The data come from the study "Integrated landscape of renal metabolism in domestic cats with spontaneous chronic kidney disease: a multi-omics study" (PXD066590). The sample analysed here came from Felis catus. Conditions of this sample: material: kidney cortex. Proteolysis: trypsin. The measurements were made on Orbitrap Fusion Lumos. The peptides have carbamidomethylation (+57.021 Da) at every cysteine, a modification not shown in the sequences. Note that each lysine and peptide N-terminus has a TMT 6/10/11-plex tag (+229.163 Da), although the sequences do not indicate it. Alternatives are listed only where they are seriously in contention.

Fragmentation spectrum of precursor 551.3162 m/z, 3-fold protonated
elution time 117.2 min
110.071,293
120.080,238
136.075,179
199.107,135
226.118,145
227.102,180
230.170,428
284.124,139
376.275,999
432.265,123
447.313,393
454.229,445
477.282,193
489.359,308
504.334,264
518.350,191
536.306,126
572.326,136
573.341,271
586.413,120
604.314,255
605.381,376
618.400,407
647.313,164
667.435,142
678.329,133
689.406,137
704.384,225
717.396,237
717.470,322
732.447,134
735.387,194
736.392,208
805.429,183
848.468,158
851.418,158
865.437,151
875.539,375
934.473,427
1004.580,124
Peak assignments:
| m/z | ion |
|---|---|
| 230.170 | whole tag |
| 376.275 | y(1) |
| 432.265 | a(2) |
| 447.313 | y(2) |
| 518.350 | y(3) |
| 573.341 | b(3) |
| 605.381 | y(4) |
| 704.384 | b(4) |
| 805.429 | b(5) |
| 934.473 | b(6) |
Call: ETLMTELSAAK
Match confidence: secure
Modified residues: only the fixed ones; Theoretical neutral mass: 1650.9268 Da; Explained intensity: 37%; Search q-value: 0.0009; From protein: Early endosome antigen 1 (EEA1, A0ABI7XHW7); Taxon: Felis catus